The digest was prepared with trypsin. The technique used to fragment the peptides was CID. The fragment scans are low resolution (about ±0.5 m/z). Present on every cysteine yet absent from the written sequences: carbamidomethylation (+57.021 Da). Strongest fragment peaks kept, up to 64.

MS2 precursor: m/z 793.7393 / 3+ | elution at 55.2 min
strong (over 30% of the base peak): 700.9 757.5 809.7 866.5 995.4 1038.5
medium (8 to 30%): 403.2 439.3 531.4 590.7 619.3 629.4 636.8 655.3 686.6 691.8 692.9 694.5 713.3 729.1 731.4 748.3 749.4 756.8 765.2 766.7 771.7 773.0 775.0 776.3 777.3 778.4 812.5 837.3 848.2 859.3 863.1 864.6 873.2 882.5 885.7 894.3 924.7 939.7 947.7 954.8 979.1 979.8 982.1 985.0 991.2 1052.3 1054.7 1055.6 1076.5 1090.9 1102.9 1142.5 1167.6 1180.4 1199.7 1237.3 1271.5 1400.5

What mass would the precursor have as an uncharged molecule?
By the relation M = (m/z − 1.00728) × 3, M is 2378.196 Da.

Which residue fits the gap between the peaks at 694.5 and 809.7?
The separation is 115.2, consistent with aspartate (D) at residue mass 115.0.

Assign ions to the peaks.
403.2 y3, 531.4 y4, 694.5 y5, 809.7 y6, 866.5 y7, 1142.5 y9, 1199.7 y10, 692.9 y13++, 863.1 y16++, 655.3 b7, 882.5 b9, 995.4 b10, 590.7 b13++, 619.3 b14++, 700.9 b15++, 757.5 b16++, 1038.5 b21++

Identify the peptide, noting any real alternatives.
AVADNAIQVLGGAGYIGDYQVER
How sure: 99%

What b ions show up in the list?
b7, b9, b10, b13, b14, b15, b16 and b21.

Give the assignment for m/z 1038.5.
m/z 1038.5, ion b21++, the first 21 residues (AVADNAIQVLGGAGYIGDYQV), charge 2+.

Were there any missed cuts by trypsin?
The peptide contains none.

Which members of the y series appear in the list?
y3, y4, y5, y6, y7, y9, y10, y13 and y16.